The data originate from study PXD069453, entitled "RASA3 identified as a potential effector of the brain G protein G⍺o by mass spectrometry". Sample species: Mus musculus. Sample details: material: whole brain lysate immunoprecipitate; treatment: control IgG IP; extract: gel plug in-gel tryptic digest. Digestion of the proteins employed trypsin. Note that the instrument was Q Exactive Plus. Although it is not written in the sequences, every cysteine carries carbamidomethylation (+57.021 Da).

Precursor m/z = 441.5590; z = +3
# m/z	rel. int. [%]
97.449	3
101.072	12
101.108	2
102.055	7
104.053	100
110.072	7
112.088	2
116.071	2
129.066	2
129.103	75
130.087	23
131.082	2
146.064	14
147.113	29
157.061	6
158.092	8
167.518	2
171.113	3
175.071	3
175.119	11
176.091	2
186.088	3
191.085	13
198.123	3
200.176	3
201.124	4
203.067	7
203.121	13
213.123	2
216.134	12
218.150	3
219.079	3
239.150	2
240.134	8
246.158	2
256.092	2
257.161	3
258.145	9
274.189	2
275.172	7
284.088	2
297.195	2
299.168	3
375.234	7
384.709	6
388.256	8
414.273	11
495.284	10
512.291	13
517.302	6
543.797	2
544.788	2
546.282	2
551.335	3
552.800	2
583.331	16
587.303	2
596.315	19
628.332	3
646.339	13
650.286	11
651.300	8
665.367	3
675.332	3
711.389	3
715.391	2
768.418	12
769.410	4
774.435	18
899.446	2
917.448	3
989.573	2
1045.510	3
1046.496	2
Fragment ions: {"immonium M": 104.05, "y1-H2O": 129.10, "y1": 147.11, "y1-NH3": 130.09, "y10++": 596.32, "y6": 774.44, "y5": 646.34, "a2": 191.09, "immonium Q": 101.07, "internal-SK": 216.13, "y8++": 495.28, "y2-NH3": 258.15, "y3": 388.26, "y2": 275.17, "internal-SD": 203.07, "immonium E": 102.06, "y4": 517.30, "y5-H2O": 628.33, "internal-SD-CO": 175.07, "internal-SK-H2O": 198.12, "y2-H2O": 257.16, "b2": 219.08, "y9++": 552.80, "y10-H2O++": 587.30, "y8": 989.57, "y9-H2O++": 543.80, "immonium K": 101.11}
Candidate: MSDSKKEELQK
Certainty: almost certain
Alternative assignments: -
Molecular formula: C54H95N15O21S
Theoretical neutral mass: 1321.6548 Da
Intensity explained: 63%
Backbone bonds with an ion: 9 of 10
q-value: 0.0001
Protein: Endoplasmic reticulum resident protein 29 (Erp29, P57759)
Protein positions: 234-244
Neutral mass: 1321.655 Da
Order not fixed by the main ion series: S4-K5